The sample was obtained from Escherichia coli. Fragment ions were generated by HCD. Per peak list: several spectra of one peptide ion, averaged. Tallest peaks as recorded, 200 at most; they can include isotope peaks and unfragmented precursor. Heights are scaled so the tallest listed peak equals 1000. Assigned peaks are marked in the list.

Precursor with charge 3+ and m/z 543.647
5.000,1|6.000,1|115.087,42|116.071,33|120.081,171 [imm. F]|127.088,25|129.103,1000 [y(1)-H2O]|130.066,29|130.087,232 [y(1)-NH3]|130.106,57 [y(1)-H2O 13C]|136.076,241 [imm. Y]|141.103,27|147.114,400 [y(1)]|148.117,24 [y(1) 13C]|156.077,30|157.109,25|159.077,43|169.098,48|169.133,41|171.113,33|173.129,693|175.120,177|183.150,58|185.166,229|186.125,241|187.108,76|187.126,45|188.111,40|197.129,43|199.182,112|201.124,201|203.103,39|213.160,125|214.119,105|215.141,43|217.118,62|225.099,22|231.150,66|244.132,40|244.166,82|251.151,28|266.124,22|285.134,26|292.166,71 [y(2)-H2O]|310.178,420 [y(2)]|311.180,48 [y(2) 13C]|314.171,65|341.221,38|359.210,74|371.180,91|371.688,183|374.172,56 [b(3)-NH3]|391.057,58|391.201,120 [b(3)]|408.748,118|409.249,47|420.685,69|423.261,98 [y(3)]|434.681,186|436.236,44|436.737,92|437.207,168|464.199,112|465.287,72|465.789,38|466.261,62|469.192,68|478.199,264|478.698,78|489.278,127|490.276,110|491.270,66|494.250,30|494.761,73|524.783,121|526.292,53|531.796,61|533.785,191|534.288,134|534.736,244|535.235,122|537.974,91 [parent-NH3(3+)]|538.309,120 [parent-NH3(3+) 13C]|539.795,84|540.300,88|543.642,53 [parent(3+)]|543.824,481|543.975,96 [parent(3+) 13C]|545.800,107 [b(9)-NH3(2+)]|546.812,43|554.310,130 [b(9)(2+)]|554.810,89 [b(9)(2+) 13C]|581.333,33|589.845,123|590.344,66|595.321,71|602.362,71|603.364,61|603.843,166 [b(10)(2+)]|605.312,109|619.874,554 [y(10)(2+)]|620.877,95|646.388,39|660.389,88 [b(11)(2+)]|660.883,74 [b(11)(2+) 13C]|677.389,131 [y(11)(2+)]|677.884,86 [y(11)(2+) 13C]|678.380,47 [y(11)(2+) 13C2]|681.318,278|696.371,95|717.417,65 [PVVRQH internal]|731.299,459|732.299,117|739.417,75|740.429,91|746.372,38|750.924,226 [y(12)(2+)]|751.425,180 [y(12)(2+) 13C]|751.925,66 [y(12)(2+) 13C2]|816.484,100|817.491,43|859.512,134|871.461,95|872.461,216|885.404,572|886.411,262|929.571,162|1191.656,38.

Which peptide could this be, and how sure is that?
KFDPVVRQHVIYK
Conf.: high, 99%

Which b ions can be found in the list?
b3, b9, b10 and b11.

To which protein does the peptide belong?
Large ribosomal subunit protein bL33 (rpmG, P0A7N9), residues 38 to 50.

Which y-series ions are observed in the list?
y1, y2, y3, y10, y11 and y12.

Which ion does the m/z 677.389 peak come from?
m/z 677.389 corresponds to y(11)(2+), i.e. the last 11 residues (DPVVRQHVIYK), charge 2+.